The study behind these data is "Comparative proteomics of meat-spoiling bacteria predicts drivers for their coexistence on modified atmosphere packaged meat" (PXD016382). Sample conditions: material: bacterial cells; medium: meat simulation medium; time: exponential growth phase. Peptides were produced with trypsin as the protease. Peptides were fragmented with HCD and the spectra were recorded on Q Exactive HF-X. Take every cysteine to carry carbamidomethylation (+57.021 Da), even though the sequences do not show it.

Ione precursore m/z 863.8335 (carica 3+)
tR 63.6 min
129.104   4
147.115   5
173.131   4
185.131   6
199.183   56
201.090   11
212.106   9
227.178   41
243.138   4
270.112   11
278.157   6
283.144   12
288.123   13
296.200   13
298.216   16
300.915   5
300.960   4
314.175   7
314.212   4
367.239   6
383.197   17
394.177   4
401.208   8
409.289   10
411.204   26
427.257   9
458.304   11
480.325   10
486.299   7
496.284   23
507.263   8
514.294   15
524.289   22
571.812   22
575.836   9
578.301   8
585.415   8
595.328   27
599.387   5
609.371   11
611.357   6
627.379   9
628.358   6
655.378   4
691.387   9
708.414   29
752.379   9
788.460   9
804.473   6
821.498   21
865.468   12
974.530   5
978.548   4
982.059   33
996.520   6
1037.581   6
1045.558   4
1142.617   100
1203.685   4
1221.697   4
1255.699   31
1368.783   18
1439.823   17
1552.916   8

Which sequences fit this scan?
1. LIAESIPNAQLAIIPAADHFLIMK, 0.99

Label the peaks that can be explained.
y1-H2O: 129.10
y1: 147.12
IA internal: 185.13
a2: 199.18
AE internal: 201.09
PN internal: 212.11
b2: 227.18
AES-H2O internal: 270.11
y2: 278.16
PNA internal: 283.14
AES internal: 288.12
b3: 298.22
IAE internal: 314.18
IAES internal: 401.21
PNAQ internal: 411.20
b4: 427.26
a5: 486.30
b5-H2O: 496.28
b5: 514.29
PNAQL internal: 524.29
y10++: 571.81
PNAQLA internal: 595.33
a6: 599.39
b6-H2O: 609.37
b6: 627.38
y11++: 628.36
y6: 788.46
y8: 974.53
y18++: 982.06
b10: 1037.58
y9: 1045.56
y10: 1142.62
b12-H2O: 1203.69
b12: 1221.70
y11: 1255.70
y12: 1368.78
y13: 1439.82
y14: 1552.92

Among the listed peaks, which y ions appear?
y1, y2, y6, y8, y9, y10, y11, y12, y13, y14 and y18.

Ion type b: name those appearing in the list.
b2, b3, b4, b5, b6, b10 and b12.